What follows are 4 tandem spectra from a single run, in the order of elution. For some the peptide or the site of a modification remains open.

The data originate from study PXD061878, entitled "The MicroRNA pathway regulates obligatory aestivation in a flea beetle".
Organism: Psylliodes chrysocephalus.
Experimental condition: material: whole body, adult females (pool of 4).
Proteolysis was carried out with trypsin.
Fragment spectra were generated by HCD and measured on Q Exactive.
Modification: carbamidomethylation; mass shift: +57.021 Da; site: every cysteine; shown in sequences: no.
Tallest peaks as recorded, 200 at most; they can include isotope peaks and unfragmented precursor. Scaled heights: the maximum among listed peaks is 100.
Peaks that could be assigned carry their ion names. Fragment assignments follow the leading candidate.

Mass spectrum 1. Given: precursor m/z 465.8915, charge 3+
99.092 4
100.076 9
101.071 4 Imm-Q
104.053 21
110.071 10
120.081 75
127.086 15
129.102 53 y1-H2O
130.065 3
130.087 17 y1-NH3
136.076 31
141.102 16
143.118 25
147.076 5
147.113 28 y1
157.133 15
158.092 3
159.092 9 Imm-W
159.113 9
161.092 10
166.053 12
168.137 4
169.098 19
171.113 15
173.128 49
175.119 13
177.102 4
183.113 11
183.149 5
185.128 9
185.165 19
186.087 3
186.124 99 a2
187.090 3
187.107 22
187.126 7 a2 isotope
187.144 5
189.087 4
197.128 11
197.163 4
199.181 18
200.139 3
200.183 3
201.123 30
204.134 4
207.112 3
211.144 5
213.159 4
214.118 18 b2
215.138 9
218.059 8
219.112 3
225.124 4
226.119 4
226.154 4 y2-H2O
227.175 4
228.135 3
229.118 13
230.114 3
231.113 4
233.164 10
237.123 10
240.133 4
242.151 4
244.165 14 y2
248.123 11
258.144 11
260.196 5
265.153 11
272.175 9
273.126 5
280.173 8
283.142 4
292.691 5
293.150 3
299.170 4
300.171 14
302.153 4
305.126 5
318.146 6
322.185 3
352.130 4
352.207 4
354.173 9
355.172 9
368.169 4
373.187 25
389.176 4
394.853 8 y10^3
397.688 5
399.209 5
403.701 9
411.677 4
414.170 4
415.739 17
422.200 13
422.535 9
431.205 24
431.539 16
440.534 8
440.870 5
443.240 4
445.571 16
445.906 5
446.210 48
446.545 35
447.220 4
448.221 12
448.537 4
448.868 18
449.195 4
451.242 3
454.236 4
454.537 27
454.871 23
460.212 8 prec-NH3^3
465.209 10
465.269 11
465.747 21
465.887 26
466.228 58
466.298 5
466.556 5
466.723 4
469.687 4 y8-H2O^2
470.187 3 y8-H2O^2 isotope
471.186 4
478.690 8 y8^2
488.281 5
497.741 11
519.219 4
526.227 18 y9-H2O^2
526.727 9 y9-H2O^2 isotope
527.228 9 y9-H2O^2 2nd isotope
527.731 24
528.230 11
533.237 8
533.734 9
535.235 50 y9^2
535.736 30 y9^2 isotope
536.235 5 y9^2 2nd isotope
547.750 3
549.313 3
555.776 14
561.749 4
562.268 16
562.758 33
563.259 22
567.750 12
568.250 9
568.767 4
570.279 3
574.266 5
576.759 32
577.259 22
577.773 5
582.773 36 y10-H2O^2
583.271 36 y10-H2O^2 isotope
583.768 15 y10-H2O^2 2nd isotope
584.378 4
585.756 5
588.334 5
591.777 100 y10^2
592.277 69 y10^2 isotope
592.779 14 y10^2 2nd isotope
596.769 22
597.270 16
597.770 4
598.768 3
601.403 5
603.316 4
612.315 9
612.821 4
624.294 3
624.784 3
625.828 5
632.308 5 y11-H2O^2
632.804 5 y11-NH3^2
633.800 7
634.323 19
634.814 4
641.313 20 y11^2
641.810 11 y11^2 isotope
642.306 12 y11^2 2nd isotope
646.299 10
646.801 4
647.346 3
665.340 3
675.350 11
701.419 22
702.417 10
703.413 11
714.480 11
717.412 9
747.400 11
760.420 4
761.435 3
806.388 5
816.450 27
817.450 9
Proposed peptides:
1. NVIIEQSWGSPK and a calcium ion in place of two protons (+37.947 Da), position not fixed by the fragments, 0.90
Protein's organism: Psylliodes chrysocephalus

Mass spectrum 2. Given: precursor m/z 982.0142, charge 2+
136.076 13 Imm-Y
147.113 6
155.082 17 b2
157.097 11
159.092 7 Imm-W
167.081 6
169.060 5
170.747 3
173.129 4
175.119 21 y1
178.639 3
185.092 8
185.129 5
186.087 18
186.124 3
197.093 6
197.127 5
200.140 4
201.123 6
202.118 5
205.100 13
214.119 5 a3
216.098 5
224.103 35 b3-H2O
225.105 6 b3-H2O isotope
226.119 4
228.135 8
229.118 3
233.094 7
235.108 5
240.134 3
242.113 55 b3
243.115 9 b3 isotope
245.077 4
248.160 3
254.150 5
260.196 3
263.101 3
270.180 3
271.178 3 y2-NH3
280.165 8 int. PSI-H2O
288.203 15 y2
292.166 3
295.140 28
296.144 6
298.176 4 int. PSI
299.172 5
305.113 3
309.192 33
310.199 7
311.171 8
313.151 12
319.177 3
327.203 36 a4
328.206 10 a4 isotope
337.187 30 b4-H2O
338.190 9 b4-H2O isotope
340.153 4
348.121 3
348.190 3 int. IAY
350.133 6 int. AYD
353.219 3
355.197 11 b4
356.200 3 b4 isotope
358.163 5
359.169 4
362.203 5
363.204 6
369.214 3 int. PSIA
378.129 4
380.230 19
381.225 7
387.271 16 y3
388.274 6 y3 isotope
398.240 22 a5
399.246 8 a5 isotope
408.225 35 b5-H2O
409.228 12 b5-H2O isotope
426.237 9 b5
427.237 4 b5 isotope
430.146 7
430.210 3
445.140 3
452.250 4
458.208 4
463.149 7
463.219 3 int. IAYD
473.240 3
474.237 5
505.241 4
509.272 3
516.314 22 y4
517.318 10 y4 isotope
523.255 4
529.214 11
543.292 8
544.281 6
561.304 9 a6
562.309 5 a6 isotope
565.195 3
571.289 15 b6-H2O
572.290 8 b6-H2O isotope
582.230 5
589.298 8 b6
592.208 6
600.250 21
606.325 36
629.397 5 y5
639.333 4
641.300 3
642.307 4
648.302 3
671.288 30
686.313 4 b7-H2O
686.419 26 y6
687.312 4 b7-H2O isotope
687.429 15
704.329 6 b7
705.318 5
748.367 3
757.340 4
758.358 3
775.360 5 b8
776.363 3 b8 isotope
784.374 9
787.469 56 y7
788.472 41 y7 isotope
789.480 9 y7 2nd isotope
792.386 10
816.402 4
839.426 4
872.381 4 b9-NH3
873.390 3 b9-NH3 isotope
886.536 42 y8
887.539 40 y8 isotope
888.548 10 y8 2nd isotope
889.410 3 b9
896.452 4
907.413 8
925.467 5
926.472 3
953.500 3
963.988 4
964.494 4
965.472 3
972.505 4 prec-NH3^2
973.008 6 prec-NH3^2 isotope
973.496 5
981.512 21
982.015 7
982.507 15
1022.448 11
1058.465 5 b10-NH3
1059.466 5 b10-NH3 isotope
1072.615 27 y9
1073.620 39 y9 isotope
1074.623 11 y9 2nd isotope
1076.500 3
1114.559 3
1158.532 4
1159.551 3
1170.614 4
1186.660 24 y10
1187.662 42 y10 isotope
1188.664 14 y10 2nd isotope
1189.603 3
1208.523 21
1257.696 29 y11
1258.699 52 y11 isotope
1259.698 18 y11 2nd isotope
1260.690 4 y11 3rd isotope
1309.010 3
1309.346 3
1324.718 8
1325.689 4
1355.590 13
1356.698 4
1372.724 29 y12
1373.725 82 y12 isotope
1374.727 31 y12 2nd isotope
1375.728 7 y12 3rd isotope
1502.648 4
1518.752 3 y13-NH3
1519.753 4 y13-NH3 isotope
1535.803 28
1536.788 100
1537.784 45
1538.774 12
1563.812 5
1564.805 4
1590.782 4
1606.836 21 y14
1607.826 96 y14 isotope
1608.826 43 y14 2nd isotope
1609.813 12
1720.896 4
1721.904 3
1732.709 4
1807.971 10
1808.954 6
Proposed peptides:
1. GPSIAYDANWVTGIEVLR as its M+2 isotope, 0.98
Mods: none
Explained intensity: 58%
Protein's organism: Psylliodes chrysocephalus

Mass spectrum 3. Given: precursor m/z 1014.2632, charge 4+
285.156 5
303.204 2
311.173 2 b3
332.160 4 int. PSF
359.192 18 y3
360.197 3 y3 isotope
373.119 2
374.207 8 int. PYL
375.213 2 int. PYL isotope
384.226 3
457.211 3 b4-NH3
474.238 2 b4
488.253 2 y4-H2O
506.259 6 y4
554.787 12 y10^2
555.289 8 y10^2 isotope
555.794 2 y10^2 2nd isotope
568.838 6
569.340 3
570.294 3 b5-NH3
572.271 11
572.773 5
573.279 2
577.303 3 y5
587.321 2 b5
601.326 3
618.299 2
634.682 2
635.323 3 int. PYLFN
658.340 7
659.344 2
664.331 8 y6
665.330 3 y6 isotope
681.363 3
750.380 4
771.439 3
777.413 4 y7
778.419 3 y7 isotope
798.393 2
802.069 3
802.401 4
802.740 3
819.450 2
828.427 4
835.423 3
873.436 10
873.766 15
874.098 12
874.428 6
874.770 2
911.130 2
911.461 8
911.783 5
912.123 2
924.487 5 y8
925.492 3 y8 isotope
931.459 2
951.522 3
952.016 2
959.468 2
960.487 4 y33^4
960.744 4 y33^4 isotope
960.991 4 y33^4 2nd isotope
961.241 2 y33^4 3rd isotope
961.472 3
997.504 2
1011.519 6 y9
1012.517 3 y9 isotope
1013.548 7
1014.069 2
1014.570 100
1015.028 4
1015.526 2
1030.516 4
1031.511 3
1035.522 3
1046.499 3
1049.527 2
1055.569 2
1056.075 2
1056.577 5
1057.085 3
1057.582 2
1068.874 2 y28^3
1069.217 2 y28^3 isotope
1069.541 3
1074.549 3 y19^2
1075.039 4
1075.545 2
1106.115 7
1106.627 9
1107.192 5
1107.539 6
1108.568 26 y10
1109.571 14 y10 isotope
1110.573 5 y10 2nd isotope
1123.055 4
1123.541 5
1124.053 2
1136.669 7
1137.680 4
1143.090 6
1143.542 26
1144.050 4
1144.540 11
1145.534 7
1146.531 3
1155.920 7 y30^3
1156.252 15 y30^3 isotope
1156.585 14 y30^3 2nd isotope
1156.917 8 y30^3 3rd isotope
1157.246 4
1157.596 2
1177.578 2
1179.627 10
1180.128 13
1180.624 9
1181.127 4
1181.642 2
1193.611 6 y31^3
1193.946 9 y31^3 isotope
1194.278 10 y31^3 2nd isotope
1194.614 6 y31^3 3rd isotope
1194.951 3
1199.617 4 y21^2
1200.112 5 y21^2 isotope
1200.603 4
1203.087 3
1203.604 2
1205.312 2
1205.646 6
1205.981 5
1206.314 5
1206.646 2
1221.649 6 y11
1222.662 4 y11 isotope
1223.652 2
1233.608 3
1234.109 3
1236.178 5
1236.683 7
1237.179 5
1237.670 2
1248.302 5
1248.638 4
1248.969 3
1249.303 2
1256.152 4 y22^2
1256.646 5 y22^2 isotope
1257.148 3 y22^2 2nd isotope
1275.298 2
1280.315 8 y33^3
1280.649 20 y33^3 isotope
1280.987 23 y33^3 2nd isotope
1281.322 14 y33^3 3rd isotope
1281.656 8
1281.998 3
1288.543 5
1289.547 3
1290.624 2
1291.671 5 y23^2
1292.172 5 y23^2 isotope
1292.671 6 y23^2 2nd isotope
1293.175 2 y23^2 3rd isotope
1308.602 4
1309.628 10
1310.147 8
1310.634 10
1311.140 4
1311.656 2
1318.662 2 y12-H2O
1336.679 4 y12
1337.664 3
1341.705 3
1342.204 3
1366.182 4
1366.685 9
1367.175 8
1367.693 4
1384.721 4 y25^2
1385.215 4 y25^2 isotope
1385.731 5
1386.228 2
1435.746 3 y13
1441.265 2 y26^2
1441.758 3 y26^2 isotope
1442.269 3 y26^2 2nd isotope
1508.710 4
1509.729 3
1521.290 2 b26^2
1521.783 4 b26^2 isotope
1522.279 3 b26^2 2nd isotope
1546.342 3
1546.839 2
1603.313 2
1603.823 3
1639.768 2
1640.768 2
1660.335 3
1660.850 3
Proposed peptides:
1. VNPYLFNYCLSVALLHRPDTQDVDLPSFISAFPDK as its M+2 isotope, 0.60
2. VNPYLFN[Deamidated]YCLSVALLHRPDTQDVDLPSFISAFPDK as its M+1 isotope, 0.40
Either deamidation, or the instrument picked a heavier isotope.

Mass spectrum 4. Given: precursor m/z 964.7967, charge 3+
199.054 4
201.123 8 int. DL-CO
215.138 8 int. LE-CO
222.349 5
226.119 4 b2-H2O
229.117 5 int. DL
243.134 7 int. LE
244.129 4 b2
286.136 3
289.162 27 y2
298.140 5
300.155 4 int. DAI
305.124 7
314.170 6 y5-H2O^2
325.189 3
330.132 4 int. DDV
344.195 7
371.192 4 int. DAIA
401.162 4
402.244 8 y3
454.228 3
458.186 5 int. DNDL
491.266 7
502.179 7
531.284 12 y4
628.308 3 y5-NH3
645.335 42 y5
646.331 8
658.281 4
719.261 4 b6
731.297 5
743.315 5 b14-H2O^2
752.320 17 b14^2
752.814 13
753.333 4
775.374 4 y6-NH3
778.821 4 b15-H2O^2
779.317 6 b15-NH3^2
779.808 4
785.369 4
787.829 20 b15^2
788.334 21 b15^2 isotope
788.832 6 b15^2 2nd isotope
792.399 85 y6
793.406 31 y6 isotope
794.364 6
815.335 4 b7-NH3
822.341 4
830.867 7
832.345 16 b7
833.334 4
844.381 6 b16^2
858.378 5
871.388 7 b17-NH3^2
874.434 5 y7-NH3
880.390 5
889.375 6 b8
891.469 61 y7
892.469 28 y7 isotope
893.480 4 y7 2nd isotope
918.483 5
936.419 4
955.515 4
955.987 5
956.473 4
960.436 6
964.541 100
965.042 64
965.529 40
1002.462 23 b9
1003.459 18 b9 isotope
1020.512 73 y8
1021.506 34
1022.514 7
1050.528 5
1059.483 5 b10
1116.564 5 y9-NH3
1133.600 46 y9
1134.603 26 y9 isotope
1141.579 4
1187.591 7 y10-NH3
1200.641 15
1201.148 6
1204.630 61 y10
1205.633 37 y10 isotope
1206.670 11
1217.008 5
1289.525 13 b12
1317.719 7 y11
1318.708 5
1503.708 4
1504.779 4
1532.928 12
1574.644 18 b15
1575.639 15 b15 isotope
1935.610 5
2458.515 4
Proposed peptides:
1. DKMDNDLGLGDDVDAIALEVFNELNR as its M+1 isotope, 0.99
Mods: none
Explained intensity: 64%
Protein's organism: Psylliodes chrysocephalus